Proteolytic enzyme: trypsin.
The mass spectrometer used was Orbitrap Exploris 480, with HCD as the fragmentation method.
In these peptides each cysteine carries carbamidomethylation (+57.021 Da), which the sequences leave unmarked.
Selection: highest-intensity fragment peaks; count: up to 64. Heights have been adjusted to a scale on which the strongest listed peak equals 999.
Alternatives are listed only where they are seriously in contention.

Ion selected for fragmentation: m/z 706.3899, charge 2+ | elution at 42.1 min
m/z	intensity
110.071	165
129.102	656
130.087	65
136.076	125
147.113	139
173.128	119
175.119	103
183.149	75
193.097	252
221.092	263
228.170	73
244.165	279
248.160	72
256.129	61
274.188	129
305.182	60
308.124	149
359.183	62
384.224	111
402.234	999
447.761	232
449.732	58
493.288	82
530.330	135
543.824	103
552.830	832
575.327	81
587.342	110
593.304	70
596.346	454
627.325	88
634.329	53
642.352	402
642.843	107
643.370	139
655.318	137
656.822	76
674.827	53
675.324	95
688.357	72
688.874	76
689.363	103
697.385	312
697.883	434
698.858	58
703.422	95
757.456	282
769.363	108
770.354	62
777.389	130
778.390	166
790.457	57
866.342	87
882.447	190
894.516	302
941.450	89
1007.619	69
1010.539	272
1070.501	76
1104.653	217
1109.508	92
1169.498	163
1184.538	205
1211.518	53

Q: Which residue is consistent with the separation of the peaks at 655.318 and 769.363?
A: The difference is 114.045, which corresponds to asparagine (N), residue mass 114.043.

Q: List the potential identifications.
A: GYSPLHNLKPGTK, 99%

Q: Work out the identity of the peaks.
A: 147.113 -> y1; 248.160 -> y2; 305.182 -> y3; 402.234 -> y4; 530.330 -> y5; 757.456 -> y7; 894.516 -> y8; 447.761 -> y8++; 1104.653 -> y10; 552.830 -> y10++; 596.346 -> y11++; 221.092 -> b2; 308.124 -> b3; 655.318 -> b6; 769.363 -> b7; 882.447 -> b8; 1010.539 -> b9; 129.102 -> y1-H2O; 130.087 -> y1-NH3; 384.224 -> y4-H2O; 543.824 -> y10-H2O++; 587.342 -> y11-H2O++; 193.097 -> a2; 627.325 -> a6; 697.385 -> p-H2O++; 256.129 -> PGT internal; 493.288 -> HNLK internal; 575.327 -> PLHNL internal; 703.422 -> PLHNLK internal; 110.071 -> Imm-H; 136.076 -> Imm-Y; 697.883 -> p-H2O++ 13C

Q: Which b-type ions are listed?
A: b2, b3, b6, b7, b8 and b9.

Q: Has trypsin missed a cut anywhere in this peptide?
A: No site was missed.